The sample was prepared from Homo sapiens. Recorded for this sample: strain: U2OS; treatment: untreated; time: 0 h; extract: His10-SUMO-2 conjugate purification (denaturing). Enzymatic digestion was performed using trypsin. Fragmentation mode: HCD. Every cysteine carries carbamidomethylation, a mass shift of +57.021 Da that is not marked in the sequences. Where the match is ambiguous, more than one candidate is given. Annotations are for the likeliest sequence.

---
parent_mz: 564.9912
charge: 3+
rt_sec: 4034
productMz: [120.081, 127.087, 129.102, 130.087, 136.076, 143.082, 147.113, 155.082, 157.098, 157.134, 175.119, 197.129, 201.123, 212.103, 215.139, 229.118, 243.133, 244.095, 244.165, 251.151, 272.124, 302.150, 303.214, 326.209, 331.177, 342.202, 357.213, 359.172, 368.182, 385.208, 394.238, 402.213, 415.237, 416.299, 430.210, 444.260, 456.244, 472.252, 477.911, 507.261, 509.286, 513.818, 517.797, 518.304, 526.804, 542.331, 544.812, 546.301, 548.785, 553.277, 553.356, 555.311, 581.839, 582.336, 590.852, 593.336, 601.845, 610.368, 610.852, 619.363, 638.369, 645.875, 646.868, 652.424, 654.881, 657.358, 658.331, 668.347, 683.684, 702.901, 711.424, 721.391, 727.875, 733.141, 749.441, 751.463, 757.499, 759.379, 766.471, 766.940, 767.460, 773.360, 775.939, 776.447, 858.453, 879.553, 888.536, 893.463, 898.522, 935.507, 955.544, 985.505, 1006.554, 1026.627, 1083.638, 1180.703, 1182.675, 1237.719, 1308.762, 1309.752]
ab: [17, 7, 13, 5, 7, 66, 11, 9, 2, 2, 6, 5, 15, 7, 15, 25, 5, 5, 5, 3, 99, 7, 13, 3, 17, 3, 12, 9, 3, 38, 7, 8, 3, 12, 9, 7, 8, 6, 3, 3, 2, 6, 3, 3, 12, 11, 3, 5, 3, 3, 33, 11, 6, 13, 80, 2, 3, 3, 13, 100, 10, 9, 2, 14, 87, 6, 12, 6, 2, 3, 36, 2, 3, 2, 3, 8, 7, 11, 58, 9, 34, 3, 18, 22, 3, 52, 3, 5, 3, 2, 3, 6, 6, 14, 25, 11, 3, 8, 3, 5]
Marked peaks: 147.113 y1; 303.214 y2; 416.299 y3; 553.356 y4; 652.424 y5; 766.471 y6; 879.553 y7; 1026.627 y8; 513.818 y8++; 1083.638 y9; 542.331 y9++; 1180.703 y10; 590.852 y10++; 1237.719 y11; 619.363 y11++; 1308.762 y12; 654.881 y12++; 711.424 y13++; 775.939 y14++; 143.082 b1; 272.124 b2; 385.208 b3; 456.244 b4; 129.102 y1-H2O; 130.087 y1-NH3; 749.441 y6-NH3; 582.336 y10-NH3++; 610.852 y11-NH3++; 702.901 y13-NH3++; 766.940 y14-H2O++; 357.213 a3; 127.087 int(GP-CO); 155.082 int(GP); 212.103 int(GPG); 215.139 int(EI-CO); 243.133 int(EI); 251.151 int(HL); 302.150 int(PGF); 359.172 int(GPGF); 415.237 int(PGFI); 120.081 immonium F; 776.447 y14++ 13C
Proposed peptide: (carb)-VEIAGPGFINVHLRK
Est. probability: 99%
Mods: carbamylation on the N-terminus
Precursor mass error: +2.7 ppm
Share of listed intensity explained: 73%
Backbone bonds with an ion: 14 of 14
Organism: Homo sapiens
Measured neutral mass: 1691.952 Da
Residues the ladder does not order: none